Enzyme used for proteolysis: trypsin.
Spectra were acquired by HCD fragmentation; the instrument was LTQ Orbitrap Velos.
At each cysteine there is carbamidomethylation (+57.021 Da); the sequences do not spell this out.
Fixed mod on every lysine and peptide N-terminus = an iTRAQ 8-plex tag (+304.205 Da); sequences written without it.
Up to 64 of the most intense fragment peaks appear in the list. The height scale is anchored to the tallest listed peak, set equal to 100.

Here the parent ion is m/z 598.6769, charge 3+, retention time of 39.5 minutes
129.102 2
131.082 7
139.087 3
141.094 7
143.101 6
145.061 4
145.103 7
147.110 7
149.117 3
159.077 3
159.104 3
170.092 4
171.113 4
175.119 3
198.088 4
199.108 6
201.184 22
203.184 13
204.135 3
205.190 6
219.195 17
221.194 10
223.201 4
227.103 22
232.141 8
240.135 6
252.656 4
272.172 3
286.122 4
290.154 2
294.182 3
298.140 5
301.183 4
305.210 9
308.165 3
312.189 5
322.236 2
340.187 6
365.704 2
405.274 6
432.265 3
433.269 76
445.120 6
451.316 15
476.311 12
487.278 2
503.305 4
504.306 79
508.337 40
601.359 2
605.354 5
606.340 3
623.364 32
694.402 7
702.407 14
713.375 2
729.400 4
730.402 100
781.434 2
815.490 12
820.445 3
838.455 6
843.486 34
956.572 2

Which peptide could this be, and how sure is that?
  QAPEILGSAN(deam)GK, probability 99%

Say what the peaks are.
internal SA-28 (131.082), internal GS (145.061), internal SA (159.077), internal LG (171.113), internal PE-28 (199.108), internal PE (227.103), internal APE (298.140), tag ion (305.210), y3^2 (312.189), internal PEI (340.187), a1 (405.274), b1 (433.269), y1 (451.316), a2 (476.311), b2-17 (487.278), b2 (504.306), y2 (508.337), b3 (601.359), y3-18 (605.354), y3-17 (606.340), y3 (623.364), y4 (694.402), a4 (702.407), b4-17 (713.375), b4 (730.402), y5 (781.434), a5 (815.490), y6-18 (820.445), y6 (838.455), b5 (843.486), b6 (956.572)